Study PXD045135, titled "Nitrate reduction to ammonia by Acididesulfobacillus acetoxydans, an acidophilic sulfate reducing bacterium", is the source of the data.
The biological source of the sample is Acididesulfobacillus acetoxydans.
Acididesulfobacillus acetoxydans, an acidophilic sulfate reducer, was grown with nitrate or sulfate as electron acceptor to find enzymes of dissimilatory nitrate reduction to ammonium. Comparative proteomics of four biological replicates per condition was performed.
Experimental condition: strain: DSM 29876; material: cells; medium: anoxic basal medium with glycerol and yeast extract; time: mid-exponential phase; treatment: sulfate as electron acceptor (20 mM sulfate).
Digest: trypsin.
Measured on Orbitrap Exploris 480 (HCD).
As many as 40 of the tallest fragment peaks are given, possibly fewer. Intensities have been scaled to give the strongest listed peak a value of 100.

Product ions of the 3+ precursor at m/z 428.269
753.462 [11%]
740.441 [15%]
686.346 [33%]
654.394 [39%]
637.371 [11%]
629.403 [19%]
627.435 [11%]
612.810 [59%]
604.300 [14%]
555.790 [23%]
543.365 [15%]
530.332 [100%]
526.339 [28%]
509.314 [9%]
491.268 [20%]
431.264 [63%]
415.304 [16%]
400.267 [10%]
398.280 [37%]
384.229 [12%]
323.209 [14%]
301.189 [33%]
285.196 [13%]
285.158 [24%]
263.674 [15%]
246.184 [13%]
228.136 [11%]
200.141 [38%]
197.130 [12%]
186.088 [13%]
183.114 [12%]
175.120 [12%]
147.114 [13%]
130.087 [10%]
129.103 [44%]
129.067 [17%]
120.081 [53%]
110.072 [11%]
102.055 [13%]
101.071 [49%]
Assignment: KGVLQQVVGQVK (0.99)
Protein's organism: Acididesulfobacillus acetoxydans
Residues whose order the peaks leave open: K1-V3, G9-Q10
Annotation:
753.462 [11%] b7+
740.441 [15%] y7-NH3+
686.346 [33%] unknown
654.394 [39%] b6+
637.371 [11%] b6-NH3+
629.403 [19%] y6+
627.435 [11%] unknown
612.810 [59%] unknown
604.300 [14%] unknown
555.790 [23%] unknown
543.365 [15%] unknown
530.332 [100%] y5+
526.339 [28%] b5+
509.314 [9%] b5-NH3+
491.268 [20%] unknown
431.264 [63%] y4+
415.304 [16%] unknown
400.267 [10%] unknown
398.280 [37%] b4+
384.229 [12%] int. QVVG
323.209 [14%] unknown
301.189 [33%] unknown
285.196 [13%] b3+
285.158 [24%] int. VGQ
263.674 [15%] b5++
246.184 [13%] y2+
228.136 [11%] int. QV
200.141 [38%] int. QV-CO
197.130 [12%] unknown
186.088 [13%] int. GQ
183.114 [12%] unknown
175.120 [12%] unknown
147.114 [13%] y1+
130.087 [10%] y1-NH3+
129.103 [44%] y1-H2O+
129.067 [17%] unknown
120.081 [53%] unknown
110.072 [11%] unknown
102.055 [13%] unknown
101.071 [49%] imm. Q